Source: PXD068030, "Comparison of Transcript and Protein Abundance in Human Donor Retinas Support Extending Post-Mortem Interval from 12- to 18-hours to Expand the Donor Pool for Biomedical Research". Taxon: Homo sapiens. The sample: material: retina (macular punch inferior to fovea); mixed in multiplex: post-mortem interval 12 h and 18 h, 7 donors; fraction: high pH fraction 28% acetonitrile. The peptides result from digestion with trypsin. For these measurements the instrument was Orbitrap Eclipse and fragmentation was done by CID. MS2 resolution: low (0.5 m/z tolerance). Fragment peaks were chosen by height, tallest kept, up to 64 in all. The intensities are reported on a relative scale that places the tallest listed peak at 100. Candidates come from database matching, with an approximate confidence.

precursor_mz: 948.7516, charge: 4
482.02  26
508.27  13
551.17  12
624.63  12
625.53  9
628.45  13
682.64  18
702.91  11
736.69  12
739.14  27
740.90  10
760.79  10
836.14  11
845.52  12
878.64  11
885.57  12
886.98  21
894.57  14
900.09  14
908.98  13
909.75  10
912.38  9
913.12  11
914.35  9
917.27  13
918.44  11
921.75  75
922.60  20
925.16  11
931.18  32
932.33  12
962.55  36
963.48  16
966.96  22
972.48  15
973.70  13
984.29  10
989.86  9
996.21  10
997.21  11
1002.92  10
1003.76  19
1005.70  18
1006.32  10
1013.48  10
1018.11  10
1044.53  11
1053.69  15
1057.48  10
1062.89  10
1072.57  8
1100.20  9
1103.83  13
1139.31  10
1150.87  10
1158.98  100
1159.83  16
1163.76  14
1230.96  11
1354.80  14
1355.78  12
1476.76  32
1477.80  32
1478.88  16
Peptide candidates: {"(+304.21)-YEFDIEFDIPITYPTTAPEIAVPELDGK(+304.21)": "90%"}
PTMs: a TMTpro tag on the N-terminus and a TMTpro tag on K28 | Molecular formula: C165[13C]14H269N31[15N]4O54 | Theoretical neutral mass: 3790.9730 Da | Explained intensity: 37% | Bond coverage: 7 of 27 | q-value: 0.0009 | From protein: Ubiquitin-fold modifier-conjugating enzyme 1 (UFC1, Q9Y3C8) | Residues: 78-105 | Measured neutral mass: 3790.977 Da | Order not fixed by the main ion series: Y1-I5, E6-I9, P10-I11, P14-V22, P23-D26, G27-K28
Fragment assignments:
482.02  26 "y6²⁺"
508.27  13 "y2"
551.17  12 "unassigned"
624.63  12 "unassigned"
625.53  9 "unassigned"
628.45  13 "unassigned"
682.64  18 "unassigned"
702.91  11 "unassigned"
736.69  12 "y11²⁺ or y4"
739.14  27 "unassigned"
740.90  10 "unassigned"
760.79  10 "unassigned"
836.14  11 "unassigned"
845.52  12 "unassigned"
878.64  11 "unassigned"
885.57  12 "unassigned"
886.98  21 "unassigned"
894.57  14 "unassigned"
900.09  14 "unassigned"
908.98  13 "unassigned"
909.75  10 "unassigned"
912.38  9 "unassigned"
913.12  11 "unassigned"
914.35  9 "unassigned"
917.27  13 "unassigned"
918.44  11 "unassigned"
921.75  75 "y15²⁺"
922.60  20 "unassigned"
925.16  11 "unassigned"
931.18  32 "unassigned"
932.33  12 "unassigned"
962.55  36 "y6"
963.48  16 "y6 isotope"
966.96  22 "unassigned"
972.48  15 "b5"
973.70  13 "unassigned"
984.29  10 "unassigned"
989.86  9 "unassigned"
996.21  10 "unassigned"
997.21  11 "unassigned"
1002.92  10 "y16²⁺"
1003.76  19 "unassigned"
1005.70  18 "unassigned"
1006.32  10 "unassigned"
1013.48  10 "unassigned"
1018.11  10 "unassigned"
1044.53  11 "y7-NH3 or y17-H2O²⁺"
1053.69  15 "y17²⁺"
1057.48  10 "unassigned"
1062.89  10 "unassigned"
1072.57  8 "unassigned"
1100.20  9 "unassigned"
1103.83  13 "unassigned"
1139.31  10 "unassigned"
1150.87  10 "unassigned"
1158.98  100 "y19²⁺"
1159.83  16 "unassigned"
1163.76  14 "unassigned"
1230.96  11 "unassigned"
1354.80  14 "unassigned"
1355.78  12 "unassigned"
1476.76  32 "b9"
1477.80  32 "b9 isotope"
1478.88  16 "unassigned"